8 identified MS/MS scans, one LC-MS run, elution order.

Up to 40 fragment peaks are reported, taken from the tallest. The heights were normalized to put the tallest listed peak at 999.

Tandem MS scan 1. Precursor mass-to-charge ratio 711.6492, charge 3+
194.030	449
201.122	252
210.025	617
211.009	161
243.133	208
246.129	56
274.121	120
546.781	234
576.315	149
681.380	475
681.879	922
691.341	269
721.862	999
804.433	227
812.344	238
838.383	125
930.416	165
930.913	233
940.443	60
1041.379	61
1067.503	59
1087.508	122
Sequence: LC(cam)DGDHDIDC(cam)KIDGIGAMK, 90%
Theoretical neutral mass: 2131.9337 Da
From protein: Protein YjdM (yjdM, Q88Q12)
Position in protein: 86-104
Organism: Pseudomonas putida
Peaks accounted for: y7+ 691.34; y10++ 546.78; y17++ 13C 930.91; y8+ 804.43; y17++ 930.42; y6+ 576.32; b2+ 274.12; b9+ 1041.38; a2+ 246.13

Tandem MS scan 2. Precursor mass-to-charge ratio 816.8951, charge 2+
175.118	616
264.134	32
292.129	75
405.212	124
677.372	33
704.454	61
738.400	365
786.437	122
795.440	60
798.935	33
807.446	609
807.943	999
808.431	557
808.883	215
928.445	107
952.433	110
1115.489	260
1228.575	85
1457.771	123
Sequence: QYLLYC(cam)DKGVMSR, 99%
Theoretical neutral mass: 1631.7800 Da
From protein: tRNA sulfurtransferase (thiI, Q88CY4)
Position in protein: 452-464
Organism: Pseudomonas putida
Peaks accounted for: y1+ 175.12; y9+ 1115.49; b3+ 405.21; y8+ 952.43; y10+ 1228.58; b2+ 292.13; y6+ 677.37; a2+ 264.13

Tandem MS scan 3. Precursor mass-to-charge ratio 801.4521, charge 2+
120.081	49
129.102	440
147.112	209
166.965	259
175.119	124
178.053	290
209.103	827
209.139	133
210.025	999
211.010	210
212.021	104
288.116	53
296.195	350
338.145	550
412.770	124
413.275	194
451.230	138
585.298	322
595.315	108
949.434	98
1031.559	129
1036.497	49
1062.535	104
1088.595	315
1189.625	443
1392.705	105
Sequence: VTLVTGPVHLPTPDR, 90%
Theoretical neutral mass: 1600.8937 Da
From protein: Coenzyme A biosynthesis bifunctional protein CoaBC (dfp, Q88C96)
Position in protein: 231-245
Organism: Pseudomonas putida
Peaks accounted for: y11+ 1189.63; b3-H2O+ 296.20; y5+ 585.30; y10+ 1088.60; b4+ 413.28; y9+ 1031.56; y1+ 175.12; y11++ 595.32

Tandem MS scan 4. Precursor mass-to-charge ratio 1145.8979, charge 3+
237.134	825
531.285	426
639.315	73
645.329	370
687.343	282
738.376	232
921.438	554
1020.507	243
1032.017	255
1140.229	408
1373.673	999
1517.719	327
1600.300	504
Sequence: HVSSEVVFLHQGLVEEQGSPQQVFENPTSAR, 90%
Theoretical neutral mass: 3434.6855 Da
From protein: Arginine/ornithine transport ATP-binding protein AotP (aotP, Q88R51)
Position in protein: 218-248
Organism: Pseudomonas putida
Peaks accounted for: y12+ 1373.67; b2+ 237.13; y8+ 921.44; y29++ 1600.30; y5+ 531.29; precursor-NH3+++ 1140.23; y6+ 645.33; y14+ 1517.72; y12++ 687.34; b19++ 1032.02; y9+ 1020.51; b7+ 738.38; b6+ 639.32

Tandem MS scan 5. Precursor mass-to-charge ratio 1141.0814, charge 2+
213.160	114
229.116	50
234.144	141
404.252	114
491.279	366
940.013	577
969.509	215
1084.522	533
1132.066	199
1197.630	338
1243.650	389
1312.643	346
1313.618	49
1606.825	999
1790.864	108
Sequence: ASEDTRLPVDIDYTTISGLSK, 90%
Theoretical neutral mass: 2280.1485 Da
From protein: tRNA uridine 5-carboxymethylaminomethyl modification enzyme MnmG (mnmG, Q88RW8)
Position in protein: 563-583
Organism: Pseudomonas putida
Peaks accounted for: y17++ 940.01; b10+ 1084.52; y5+ 491.28; b12+ 1312.64; b11+ 1197.63; b9+ 969.51; precursor-H2O++ 1132.07; y2+ 234.14; y4+ 404.25; b16+ 1790.86; internal-DI 229.12

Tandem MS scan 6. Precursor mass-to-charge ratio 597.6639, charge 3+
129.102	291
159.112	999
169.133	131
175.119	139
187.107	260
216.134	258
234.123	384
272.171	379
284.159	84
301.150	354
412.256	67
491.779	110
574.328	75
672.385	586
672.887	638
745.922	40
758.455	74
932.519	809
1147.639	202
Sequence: SVNFPVSKPELSALFR, 90%
Theoretical neutral mass: 1789.9727 Da
From protein: DUF1456 family protein (PP_1190, Q88NL7)
Position in protein: 110-125
Organism: Pseudomonas putida
Peaks accounted for: a2+ 159.11; y8+ 932.52; y12++ 13C 672.89; y12++ 672.39; b3+ 301.15; b2+ 187.11; internal-SK 216.13; y10+ 1147.64; y1+ 175.12; internal-PVS 284.16; y10++ 574.33; internal-PVSK 412.26; y13++ 745.92

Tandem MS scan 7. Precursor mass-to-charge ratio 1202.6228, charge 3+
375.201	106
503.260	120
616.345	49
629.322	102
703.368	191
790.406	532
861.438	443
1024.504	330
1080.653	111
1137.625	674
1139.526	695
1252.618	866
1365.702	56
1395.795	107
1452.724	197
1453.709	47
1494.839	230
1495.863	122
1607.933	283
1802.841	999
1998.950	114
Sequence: LKQLLQADAVDSIVLSTNDESILDYASSLQNNK, 90%
Theoretical neutral mass: 3604.8472 Da
From protein: Acylneuraminate cytidylyltransferase (PP_1790, Q88LY6)
Position in protein: 39-71
Organism: Pseudomonas putida
Peaks accounted for: y11+ 1252.62; y10+ 1139.53; y7+ 790.41; y8+ 861.44; y9+ 1024.50; b15+ 1607.93; b14+ 1494.84; y13+ 1452.72; y6+ 703.37; y4+ 503.26; y18+ 1998.95; b10+ 1080.65; b13+ 1395.80; y3+ 375.20; y12+ 1365.70; y5+ 616.35

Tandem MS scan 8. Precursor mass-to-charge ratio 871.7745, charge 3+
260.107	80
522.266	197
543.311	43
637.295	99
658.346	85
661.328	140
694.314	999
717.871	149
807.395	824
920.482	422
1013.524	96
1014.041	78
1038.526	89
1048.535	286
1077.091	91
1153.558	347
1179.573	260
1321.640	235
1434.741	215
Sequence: VDAFLNHQIDPALMQLIGDEFAR, 90%
Theoretical neutral mass: 2612.3057 Da
From protein: Xanthine phosphoribosyltransferase (xpt, Q88CB6)
Position in protein: 22-44
Organism: Pseudomonas putida
Peaks accounted for: y6+ 694.31; y7+ 807.40; y8+ 920.48; b10+ 1153.56; y9+ 1048.54; y10+ 1179.57; b12+ 1321.64; b13+ 1434.74; y4+ 522.27; b13++ 717.87; b12++ 661.33; y5+ 637.30; b9+ 1038.53; internal-MQ 260.11

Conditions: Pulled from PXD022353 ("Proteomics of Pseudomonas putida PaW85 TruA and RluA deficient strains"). The biological material was derived from Pseudomonas putida KT2440. Conditions of this sample: strain: PaW85 (KT2440 isogenic); material: whole cells; genotype: rluA deletion; medium: M9 glucose + casamino acids; time: mid-log phase. Digestion was done with trypsin. Recorded on LTQ Orbitrap XL.